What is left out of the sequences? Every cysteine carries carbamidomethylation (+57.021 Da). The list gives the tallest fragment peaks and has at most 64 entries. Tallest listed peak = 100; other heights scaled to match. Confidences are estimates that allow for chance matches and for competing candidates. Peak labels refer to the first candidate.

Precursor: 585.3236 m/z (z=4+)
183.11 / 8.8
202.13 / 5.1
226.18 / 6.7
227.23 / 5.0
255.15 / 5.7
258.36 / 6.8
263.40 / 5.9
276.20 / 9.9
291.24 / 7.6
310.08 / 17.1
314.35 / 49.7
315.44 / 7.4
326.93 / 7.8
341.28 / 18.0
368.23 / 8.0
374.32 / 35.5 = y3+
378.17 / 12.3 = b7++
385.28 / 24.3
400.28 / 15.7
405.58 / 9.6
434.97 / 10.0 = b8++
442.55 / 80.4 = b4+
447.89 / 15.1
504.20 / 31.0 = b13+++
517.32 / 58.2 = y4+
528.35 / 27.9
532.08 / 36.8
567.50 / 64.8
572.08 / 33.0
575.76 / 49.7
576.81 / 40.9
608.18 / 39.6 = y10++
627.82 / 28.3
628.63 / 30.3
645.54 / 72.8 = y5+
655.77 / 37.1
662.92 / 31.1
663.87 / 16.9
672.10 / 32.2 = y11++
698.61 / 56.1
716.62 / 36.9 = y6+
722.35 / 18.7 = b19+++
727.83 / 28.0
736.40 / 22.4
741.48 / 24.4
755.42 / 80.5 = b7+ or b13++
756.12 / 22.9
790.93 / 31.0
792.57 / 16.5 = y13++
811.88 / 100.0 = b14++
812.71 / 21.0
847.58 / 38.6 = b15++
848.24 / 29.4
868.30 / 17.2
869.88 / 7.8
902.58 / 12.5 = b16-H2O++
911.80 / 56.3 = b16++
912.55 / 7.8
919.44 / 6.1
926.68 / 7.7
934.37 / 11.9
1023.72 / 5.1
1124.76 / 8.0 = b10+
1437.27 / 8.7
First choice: LKAEAELLQQQKELAQE[+14.0157]QAR
Estimated probability: 90%
Elemental formula: C100H172N30O34 | Monoisotopic mass: 2337.2652 Da | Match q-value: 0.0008 | Protein match: Plectin (PLEC, Q15149) | Residues: 2462-2481 | Measured neutral mass: 2337.265 Da | Order taken from the database: L1-E4, A5-L7, Q11-E13, Q18-A19

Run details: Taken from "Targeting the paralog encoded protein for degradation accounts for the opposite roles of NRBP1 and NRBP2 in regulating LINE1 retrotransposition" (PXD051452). Taxon: Homo sapiens. Sample details: strain: MCF-7; material: cells; extract: immunoprecipitate, in-gel trypsin digest. Peptides were generated by digestion with trypsin. The fragment scans are low resolution (about ±0.5 m/z).